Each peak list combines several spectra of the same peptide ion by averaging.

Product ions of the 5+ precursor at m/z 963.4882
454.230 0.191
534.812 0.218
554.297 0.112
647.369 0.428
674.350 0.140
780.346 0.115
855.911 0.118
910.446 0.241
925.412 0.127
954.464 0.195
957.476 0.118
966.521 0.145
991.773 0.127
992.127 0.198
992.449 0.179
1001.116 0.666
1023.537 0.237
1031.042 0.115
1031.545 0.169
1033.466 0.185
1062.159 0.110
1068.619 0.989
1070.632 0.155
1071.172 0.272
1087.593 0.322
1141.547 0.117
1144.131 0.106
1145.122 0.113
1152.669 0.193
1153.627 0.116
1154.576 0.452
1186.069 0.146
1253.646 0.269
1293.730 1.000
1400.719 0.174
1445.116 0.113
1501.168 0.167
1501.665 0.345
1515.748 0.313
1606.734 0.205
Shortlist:
- RGVEWNYSVTDHDWAFSDAHGTLENLPLPLVPQPNAATALAALR: low, 60%
Fragment ions:
y13 1293.730
y11 1068.619
b26^3+ 1001.116
y13^2+ 647.369
b26^2+ 13C 1501.665
b28^3+ 1071.172
y30^3+ 1023.537
y11^2+ 534.812
int. ENLP 454.230
b27^3+ 1033.466
b8 992.449
b26^2+ 1501.168
b24^3+ 925.412
b13^2+ 780.346

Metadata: The specimen is from Escherichia coli. The data were collected using HCD fragmentation.